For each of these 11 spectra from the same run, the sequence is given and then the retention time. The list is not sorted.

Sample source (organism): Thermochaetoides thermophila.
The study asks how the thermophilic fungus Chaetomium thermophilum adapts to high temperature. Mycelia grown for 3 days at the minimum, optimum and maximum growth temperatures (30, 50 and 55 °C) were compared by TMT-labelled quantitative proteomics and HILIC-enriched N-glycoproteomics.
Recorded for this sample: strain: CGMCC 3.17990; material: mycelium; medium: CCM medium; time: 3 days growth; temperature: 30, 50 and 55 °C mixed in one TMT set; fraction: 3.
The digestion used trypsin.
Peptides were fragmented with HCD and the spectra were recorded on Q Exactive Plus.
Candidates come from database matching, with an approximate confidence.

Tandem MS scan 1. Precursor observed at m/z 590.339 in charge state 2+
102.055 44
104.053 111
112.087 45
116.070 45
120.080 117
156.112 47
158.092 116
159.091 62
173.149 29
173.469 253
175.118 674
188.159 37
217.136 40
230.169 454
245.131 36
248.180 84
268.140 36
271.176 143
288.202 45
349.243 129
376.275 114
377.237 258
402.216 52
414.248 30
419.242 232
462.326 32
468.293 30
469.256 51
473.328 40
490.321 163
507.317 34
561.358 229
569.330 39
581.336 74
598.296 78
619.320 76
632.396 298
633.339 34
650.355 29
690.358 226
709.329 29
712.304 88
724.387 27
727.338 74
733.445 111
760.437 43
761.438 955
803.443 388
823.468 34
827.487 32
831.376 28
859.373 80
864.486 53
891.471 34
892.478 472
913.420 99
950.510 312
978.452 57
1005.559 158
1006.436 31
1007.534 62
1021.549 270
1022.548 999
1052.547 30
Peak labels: [(761.438, "b5"), (175.118, "y1"), (892.478, "b6"), (230.169, "cleaved tag"), (803.443, "y7"), (632.396, "b4"), (377.237, "b1"), (419.242, "y3"), (561.358, "b3"), (690.358, "y6"), (490.321, "b2"), (1005.559, "b7"), (271.176, "y2-17"), (349.243, "a1"), (120.080, "imm F"), (158.092, "y1-17"), (104.053, "imm M"), (733.445, "a5"), (619.320, "y5"), (581.336, "parent-18^2"), (864.486, "a6"), (402.216, "y3-17"), (112.087, "imm R-17"), (288.202, "y2"), (102.055, "imm E"), (217.136, "int. ML-28"), (245.131, "int. ML"), (462.326, "a2")]
Likeliest peptide: [TMT6plex]-FLAAEMLR, probability 0.99
tR = 29.2 min

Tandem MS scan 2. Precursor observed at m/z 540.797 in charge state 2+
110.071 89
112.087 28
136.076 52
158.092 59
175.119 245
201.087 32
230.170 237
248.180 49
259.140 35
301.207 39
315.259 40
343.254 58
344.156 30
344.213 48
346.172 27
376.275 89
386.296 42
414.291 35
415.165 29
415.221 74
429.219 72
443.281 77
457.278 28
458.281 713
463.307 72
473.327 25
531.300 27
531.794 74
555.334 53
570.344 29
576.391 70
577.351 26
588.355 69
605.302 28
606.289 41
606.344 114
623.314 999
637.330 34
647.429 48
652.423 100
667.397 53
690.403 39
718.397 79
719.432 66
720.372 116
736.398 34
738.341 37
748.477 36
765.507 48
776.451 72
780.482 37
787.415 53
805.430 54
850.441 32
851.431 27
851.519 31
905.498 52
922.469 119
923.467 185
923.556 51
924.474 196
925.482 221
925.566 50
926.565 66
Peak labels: [(623.314, "y5"), (458.281, "b2"), (175.119, "y1"), (230.170, "cleaved tag"), (718.397, "b4"), (531.794, "parent-18^2"), (158.092, "y1-17"), (343.254, "b1"), (805.430, "b5"), (787.415, "b5-18"), (555.334, "b3"), (136.076, "imm Y"), (606.289, "y5-17"), (315.259, "a1"), (690.403, "a4"), (738.341, "y6"), (259.140, "y2-17"), (605.302, "y5-18"), (112.087, "imm R-17"), (346.172, "y3-17")]
Likeliest peptide: [TMT6plex]-LDPYSTR, probability 0.99
tR = 15.0 min

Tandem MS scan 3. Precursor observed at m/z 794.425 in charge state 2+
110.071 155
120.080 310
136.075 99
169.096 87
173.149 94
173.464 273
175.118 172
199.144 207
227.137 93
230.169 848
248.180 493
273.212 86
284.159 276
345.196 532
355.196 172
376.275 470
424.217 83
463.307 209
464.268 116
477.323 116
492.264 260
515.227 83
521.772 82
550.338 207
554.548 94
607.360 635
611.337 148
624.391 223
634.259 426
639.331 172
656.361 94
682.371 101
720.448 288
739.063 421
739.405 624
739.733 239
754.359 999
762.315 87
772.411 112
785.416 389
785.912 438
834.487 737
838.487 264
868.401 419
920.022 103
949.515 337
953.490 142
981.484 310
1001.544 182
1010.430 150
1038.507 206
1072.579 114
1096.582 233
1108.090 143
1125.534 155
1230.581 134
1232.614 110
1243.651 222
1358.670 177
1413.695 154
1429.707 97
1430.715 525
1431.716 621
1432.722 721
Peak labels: [(754.359, "b4"), (230.169, "cleaved tag"), (834.487, "y6"), (607.360, "y4"), (345.196, "b1"), (376.275, "y1"), (785.912, "parent-17^2"), (868.401, "b5"), (785.416, "parent-18^2"), (949.515, "y7"), (120.080, "imm F"), (981.484, "b6"), (720.448, "y5"), (492.264, "b2"), (1096.582, "y8"), (1243.651, "y9"), (463.307, "y2"), (550.338, "y3"), (1038.507, "b7"), (639.331, "b3"), (1125.534, "b8"), (611.337, "a3"), (953.490, "a6"), (464.268, "a2")]
Likeliest peptide: [TMT6plex]-DFFDNLGSSK[TMT6plex], probability 0.99
tR = 27.1 min

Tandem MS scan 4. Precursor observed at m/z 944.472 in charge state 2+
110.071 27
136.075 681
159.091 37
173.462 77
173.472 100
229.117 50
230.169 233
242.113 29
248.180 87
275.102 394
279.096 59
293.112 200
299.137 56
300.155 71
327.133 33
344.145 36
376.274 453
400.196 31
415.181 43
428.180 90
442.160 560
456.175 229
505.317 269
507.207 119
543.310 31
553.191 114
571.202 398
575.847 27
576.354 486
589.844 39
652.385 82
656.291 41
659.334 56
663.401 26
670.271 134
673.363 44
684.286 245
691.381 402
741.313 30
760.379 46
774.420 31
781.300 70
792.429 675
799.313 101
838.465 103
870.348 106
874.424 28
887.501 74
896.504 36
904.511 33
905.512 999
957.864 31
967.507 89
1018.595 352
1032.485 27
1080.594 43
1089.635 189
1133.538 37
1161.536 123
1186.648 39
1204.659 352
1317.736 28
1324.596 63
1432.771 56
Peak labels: [(905.512, "y6"), (136.075, "imm Y"), (792.429, "y5"), (442.160, "int. YYD"), (576.354, "y3"), (376.274, "y1"), (691.381, "y4"), (571.202, "b4"), (275.102, "b2-18"), (1018.595, "y7"), (1204.659, "y9"), (505.317, "y2"), (684.286, "b5"), (230.169, "cleaved tag"), (456.175, "b3"), (293.112, "b2"), (1089.635, "y8"), (507.207, "int. YDID"), (553.191, "b4-18"), (870.348, "b7"), (799.313, "b6"), (428.180, "a3"), (887.501, "y6-18"), (300.155, "int. IDA"), (781.300, "b6-18"), (279.096, "int. YD"), (1432.771, "y11"), (299.137, "int. YY-28"), (229.117, "int. DI"), (415.181, "int. DIDA"), (656.291, "a5"), (1186.648, "y9-18"), (344.145, "int. DID"), (327.133, "int. YY"), (774.420, "y5-18"), (1317.736, "y10")]
Likeliest peptide: [Acetyl]-SYYDIDAILTDAEK[TMT6plex], probability 0.99
tR = 35.9 min

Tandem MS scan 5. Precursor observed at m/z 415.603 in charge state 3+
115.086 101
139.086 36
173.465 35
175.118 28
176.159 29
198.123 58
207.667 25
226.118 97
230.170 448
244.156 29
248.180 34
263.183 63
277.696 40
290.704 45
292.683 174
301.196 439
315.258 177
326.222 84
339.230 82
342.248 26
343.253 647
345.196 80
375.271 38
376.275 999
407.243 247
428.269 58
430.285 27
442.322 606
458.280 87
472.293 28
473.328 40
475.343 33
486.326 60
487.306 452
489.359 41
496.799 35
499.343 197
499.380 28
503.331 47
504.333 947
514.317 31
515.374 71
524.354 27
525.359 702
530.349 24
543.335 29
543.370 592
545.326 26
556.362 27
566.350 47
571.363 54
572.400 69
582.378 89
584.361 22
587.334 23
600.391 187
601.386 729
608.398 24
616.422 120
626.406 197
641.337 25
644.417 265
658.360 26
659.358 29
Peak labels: [(376.275, "y1"), (504.333, "y2"), (601.386, "y3"), (525.359, "b3-18"), (343.253, "b1"), (442.322, "b2"), (543.370, "b3"), (487.306, "y2-17"), (230.170, "cleaved tag"), (301.196, "y3^2"), (644.417, "b4"), (626.406, "b4-18"), (315.258, "a1"), (292.683, "y3-17^2"), (616.422, "a4"), (226.118, "int. PQ"), (515.374, "a3"), (486.326, "y2-18"), (198.123, "int. PQ-28"), (244.156, "y2-17^2"), (584.361, "y3-17")]
Likeliest peptide: [TMT6plex]-LVTTPQK[TMT6plex], probability 0.99
tR = 15.8 min

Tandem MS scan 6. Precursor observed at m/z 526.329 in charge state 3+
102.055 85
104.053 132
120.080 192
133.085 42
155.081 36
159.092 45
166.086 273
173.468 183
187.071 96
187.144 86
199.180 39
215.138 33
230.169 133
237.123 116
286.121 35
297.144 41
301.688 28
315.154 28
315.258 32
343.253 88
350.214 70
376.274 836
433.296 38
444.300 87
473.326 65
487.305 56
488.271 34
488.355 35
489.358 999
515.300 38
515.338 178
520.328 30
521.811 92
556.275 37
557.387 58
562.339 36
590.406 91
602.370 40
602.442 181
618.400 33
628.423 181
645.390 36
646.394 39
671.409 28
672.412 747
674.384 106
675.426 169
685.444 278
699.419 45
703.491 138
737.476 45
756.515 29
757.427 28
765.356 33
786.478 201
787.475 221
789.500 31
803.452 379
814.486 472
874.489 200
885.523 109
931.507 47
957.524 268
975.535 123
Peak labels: [(489.358, "y2"), (376.274, "y1"), (672.412, "b4"), (803.452, "b5"), (957.524, "b7-18"), (874.489, "b6"), (602.442, "y3"), (703.491, "y4"), (230.169, "cleaved tag"), (104.053, "imm M"), (975.535, "b7"), (343.253, "b1"), (444.300, "b2"), (187.144, "int. TL-28"), (557.387, "b3"), (215.138, "int. TL"), (315.258, "a1"), (520.328, "parent-18^3"), (756.515, "y5-18")]
Likeliest peptide: [TMT6plex]-ITLDMATLIK[TMT6plex], probability 0.99
tR = 33.2 min

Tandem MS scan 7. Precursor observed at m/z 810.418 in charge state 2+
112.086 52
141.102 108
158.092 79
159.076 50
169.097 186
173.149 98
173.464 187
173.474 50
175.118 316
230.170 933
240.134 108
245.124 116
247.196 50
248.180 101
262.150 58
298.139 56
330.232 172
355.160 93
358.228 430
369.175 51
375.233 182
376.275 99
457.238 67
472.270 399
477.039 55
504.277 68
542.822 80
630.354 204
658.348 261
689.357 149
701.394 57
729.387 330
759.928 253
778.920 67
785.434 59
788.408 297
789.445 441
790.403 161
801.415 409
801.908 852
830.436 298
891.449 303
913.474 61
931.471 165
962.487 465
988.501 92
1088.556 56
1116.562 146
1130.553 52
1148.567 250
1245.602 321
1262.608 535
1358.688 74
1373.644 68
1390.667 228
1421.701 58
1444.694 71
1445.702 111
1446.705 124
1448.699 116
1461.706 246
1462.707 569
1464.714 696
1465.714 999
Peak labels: [(230.170, "cleaved tag"), (801.908, "parent-17^2"), (1262.608, "y11"), (962.487, "y9"), (358.228, "b1"), (801.415, "parent-18^2"), (472.270, "b2"), (729.387, "b4"), (1245.602, "b9"), (175.118, "y1"), (891.449, "y8"), (830.436, "b5"), (658.348, "b3"), (1148.567, "y10"), (630.354, "a3"), (375.233, "y3"), (330.232, "a1"), (790.403, "y7"), (689.357, "y6"), (1116.562, "b8"), (245.124, "y2-17"), (988.501, "b7"), (158.092, "y1-17"), (1358.688, "b10"), (504.277, "y4"), (913.474, "b6-18"), (262.150, "y2"), (701.394, "a4"), (112.086, "imm R-17"), (1130.553, "y10-18"), (159.076, "int. TG")]
Likeliest peptide: [TMT6plex]-QNWATTGQELSR, probability 0.99
tR = 17.7 min

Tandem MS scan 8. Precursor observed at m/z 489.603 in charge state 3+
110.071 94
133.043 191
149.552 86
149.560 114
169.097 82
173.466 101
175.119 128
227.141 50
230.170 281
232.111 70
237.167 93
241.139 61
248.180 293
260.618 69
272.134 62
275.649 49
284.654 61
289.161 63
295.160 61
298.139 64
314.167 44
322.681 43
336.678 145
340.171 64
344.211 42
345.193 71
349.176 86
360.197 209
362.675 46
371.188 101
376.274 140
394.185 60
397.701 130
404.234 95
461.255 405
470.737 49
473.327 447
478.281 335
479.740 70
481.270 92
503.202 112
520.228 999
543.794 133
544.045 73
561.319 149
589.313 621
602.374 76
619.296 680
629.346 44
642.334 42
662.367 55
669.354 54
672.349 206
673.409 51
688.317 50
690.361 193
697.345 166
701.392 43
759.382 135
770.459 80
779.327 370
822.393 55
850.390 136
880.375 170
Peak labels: [(473.327, "y2"), (230.170, "cleaved tag"), (697.345, "b4"), (376.274, "y1"), (397.701, "b5^2"), (110.071, "imm H"), (237.167, "y2^2"), (481.270, "b2"), (349.176, "b4^2"), (770.459, "y5"), (602.374, "y3"), (340.171, "b4-18^2"), (241.139, "b2^2"), (284.654, "b3^2"), (669.354, "a4"), (673.409, "y4"), (275.649, "b3-18^2"), (344.211, "b1")]
Likeliest peptide: [TMT6plex]-NHSEPAEPK[TMT6plex], probability 0.99
Probable co-eluting peptide: [TMT6plex]-SSGQTC[Carbamidomethyl]VC[Carbamidomethyl]ANR, 3+, precursor 490.23. Ions: y1 175.119, y2 289.161, y3 360.197, b2 404.234, b3 461.255, y4 520.228, b4 589.313, y5 619.296, b5 690.361, y6 779.327, b6 850.390, y7 880.375
tR = 7.1 min

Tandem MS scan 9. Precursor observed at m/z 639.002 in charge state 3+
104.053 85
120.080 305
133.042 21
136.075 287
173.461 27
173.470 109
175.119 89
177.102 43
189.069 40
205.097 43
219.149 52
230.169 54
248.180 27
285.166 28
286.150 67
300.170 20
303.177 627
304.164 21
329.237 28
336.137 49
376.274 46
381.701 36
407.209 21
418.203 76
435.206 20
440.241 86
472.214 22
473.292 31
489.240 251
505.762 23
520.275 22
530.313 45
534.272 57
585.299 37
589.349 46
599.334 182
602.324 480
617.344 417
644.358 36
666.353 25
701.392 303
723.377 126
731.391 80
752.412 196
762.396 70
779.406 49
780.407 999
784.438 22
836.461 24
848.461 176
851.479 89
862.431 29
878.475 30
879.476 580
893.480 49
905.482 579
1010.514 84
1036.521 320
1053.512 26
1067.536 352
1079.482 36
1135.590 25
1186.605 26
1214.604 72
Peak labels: [(780.407, "b6"), (303.177, "y2"), (879.476, "b7"), (905.482, "y8"), (602.324, "y5"), (617.344, "b5"), (1067.536, "b9"), (1036.521, "y9"), (120.080, "imm F"), (701.392, "y6"), (136.075, "imm Y"), (489.240, "y4"), (752.412, "a6"), (599.334, "b5-18"), (848.461, "y7"), (851.479, "a7"), (175.119, "y1"), (104.053, "imm M"), (1010.514, "b8"), (418.203, "y3"), (1214.604, "b10"), (762.396, "b6-18"), (286.150, "y2-17"), (230.169, "cleaved tag"), (336.137, "int. MGF"), (589.349, "a5"), (530.313, "b4"), (205.097, "int. GF"), (177.102, "int. GF-28"), (189.069, "int. MG"), (585.299, "y5-17"), (473.292, "b3"), (329.237, "b1"), (285.166, "y2-18"), (1186.605, "a10"), (1135.590, "y10"), (472.214, "y4-17"), (304.164, "int. GFV"), (435.206, "int. VMGF")]
Likeliest peptide: [TMT6plex]-VGSGSYVMGFVLADQR, probability 0.99
tR = 31.3 min

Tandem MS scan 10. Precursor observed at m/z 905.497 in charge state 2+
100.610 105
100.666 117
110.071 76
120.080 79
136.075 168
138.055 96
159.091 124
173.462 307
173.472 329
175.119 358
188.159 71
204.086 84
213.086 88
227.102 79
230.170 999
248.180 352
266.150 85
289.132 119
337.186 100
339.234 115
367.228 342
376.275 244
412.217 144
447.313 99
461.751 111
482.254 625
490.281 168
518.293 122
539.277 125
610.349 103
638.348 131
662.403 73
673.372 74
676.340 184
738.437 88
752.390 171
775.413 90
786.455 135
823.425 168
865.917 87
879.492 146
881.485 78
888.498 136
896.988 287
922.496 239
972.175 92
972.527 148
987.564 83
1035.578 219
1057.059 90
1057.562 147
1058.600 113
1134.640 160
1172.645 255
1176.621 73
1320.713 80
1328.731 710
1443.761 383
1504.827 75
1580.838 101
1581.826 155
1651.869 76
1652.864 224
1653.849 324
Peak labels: [(230.170, "cleaved tag"), (1328.731, "y13"), (482.254, "b2"), (1443.761, "y14"), (175.119, "y1"), (367.228, "b1"), (896.988, "parent-17^2"), (1172.645, "y11"), (922.496, "b7"), (1035.578, "b8"), (676.340, "y6"), (752.390, "b5"), (490.281, "y4"), (823.425, "b6"), (1134.640, "b9"), (888.498, "y8"), (638.348, "b4"), (539.277, "b3"), (518.293, "b8^2"), (289.132, "y2-17"), (339.234, "a1"), (1058.600, "y10"), (461.751, "b7^2"), (610.349, "a4"), (775.413, "y7"), (987.564, "y9"), (1320.713, "b11"), (110.071, "imm H"), (1504.827, "b13")]
Likeliest peptide: [TMT6plex]-HDGVNAVLVGEAIMR, probability 0.99
tR = 25.0 min

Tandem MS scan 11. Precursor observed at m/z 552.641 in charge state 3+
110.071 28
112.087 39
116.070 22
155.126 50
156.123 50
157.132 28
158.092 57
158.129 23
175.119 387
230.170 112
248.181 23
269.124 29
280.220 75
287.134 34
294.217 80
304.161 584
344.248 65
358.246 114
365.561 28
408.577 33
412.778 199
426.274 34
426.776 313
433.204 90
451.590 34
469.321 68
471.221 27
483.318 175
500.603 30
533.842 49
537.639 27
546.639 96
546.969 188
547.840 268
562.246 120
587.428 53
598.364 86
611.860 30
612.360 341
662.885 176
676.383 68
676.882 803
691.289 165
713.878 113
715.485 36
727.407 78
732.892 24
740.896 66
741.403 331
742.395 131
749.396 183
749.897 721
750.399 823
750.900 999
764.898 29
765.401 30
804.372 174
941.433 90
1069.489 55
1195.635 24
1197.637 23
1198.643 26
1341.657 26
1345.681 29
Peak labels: [(676.882, "b7^2"), (304.161, "y2"), (175.119, "y1"), (612.360, "b6^2"), (741.403, "b8^2"), (426.776, "b3^2"), (547.840, "b5^2"), (546.969, "parent-17^3"), (483.318, "b4^2"), (804.372, "y6"), (691.289, "y5"), (562.246, "y4"), (358.246, "b2^2"), (230.170, "cleaved tag"), (546.639, "parent-18^3"), (941.433, "y7"), (433.204, "y3"), (294.217, "b1^2"), (158.092, "y1-17"), (1069.489, "y8"), (587.428, "b1"), (112.087, "imm R-17"), (715.485, "b2"), (287.134, "y2-17"), (110.071, "imm H"), (471.221, "y7^2"), (732.892, "b8-17^2")]
Likeliest peptide: [TMT6plex]-K[TMT6plex]QHLEEEER, probability 0.99
tR = 7.4 min